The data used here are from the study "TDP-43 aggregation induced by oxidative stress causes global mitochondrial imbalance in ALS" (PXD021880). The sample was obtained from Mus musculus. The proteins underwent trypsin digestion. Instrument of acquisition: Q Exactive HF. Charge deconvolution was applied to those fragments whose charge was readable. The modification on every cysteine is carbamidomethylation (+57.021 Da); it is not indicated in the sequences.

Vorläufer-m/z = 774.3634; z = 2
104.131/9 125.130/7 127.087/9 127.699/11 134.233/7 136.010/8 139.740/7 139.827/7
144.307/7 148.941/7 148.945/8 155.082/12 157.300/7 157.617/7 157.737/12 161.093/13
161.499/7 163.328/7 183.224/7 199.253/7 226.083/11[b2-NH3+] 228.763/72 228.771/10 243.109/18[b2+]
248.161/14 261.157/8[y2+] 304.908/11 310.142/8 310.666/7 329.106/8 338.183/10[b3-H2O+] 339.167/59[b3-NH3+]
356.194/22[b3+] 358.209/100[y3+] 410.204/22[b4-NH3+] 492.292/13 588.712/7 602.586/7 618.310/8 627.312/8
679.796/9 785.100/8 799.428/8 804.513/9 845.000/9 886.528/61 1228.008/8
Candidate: QNLAEM[+15.9949]GLAMDPNK
Estimated probability: 0.75
Runners-up: QNLAEMGLAM[+15.9949]DPNK (prob. 0.15)
Observed mass: 1546.712 Da